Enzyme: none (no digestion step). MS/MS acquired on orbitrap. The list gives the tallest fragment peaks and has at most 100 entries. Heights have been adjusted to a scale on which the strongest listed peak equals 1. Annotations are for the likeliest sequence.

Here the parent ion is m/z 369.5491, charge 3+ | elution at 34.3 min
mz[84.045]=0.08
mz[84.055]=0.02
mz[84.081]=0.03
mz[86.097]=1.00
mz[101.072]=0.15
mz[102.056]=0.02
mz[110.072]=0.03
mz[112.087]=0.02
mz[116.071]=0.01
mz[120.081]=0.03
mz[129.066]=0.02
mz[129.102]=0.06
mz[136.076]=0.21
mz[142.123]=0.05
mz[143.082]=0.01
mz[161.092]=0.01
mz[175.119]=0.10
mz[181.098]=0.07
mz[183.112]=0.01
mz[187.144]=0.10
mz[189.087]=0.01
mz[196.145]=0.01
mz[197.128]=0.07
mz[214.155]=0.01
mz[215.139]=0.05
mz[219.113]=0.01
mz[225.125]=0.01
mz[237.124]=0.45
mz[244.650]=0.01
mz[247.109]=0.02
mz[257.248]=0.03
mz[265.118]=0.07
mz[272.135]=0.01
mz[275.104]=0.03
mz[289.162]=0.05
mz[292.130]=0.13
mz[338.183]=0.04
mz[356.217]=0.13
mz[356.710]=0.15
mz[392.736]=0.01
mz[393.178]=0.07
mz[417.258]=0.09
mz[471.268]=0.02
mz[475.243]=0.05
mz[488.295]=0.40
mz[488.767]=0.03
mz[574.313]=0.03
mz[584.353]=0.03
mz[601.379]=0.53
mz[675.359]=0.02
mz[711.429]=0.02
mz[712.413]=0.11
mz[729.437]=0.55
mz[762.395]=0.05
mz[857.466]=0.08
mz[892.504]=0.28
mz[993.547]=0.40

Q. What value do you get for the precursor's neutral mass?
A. Result 1105.625 Da; calc: (m/z − 1.00728) × 3.

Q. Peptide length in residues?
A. It has 9 residues.

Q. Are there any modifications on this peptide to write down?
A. Nope.

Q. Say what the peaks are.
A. y1+ at 175.119, y2+ at 289.162, y3+ at 417.258, y4+ at 488.295, y4++ at 244.650, y5+ at 601.379, y6+ at 729.437, y7+ at 892.504, y8+ at 993.547, b2+ at 215.139, y2-NH3+ at 272.135, y4-NH3+ at 471.268, y5-NH3+ at 584.353, y6-NH3+ at 712.413, y6-NH3++ at 356.710, y8-NH3++ at 488.767, b2-H2O+ at 197.128, a2+ at 187.144, internal-TY-CO at 237.124, internal-TY-H2O at 247.109, internal-TY at 265.118, internal-YQ at 292.130, internal-TYQ at 393.178, imm Q-NH3 at 84.045, imm K-NH3 at 84.081, imm L/I at 86.097, imm Q at 101.072, imm R-NH3 at 112.087, imm Y at 136.076

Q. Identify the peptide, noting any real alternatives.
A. ITYQIAKNR - secure